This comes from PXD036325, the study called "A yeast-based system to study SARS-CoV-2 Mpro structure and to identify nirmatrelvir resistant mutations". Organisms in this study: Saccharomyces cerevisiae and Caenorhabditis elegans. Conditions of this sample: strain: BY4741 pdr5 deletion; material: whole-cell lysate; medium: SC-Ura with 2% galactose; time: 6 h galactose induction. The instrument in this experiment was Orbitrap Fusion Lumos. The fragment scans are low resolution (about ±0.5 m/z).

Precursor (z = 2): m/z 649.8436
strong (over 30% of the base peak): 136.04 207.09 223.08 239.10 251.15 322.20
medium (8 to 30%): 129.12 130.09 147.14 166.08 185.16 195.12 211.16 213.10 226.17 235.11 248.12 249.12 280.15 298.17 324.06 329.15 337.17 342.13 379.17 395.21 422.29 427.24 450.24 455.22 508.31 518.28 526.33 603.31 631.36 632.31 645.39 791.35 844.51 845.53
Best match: (-nh3)-QTEIAQHIFTK - 99%
Modified residues: ammonia loss on the N-terminus; Molecular formula: C59H91N15O18; Theoretical neutral mass: 1297.6667 Da; Cleavages seen: 9 of 10; Order not fixed by the main ion series: Q1-T2
Explained peaks: {"129.12": "y1-H2O", "147.14": "y1", "185.16": "a2", "195.12": "b2-H2O", "213.10": "b2", "248.12": "y2", "324.06": "b3-H2O", "342.13": "b3", "395.21": "y3", "427.24": "a4", "455.22": "b4", "508.31": "y4", "526.33": "b5", "645.39": "y5", "791.35": "b7", "844.51": "y7", "845.53": "y7+i"}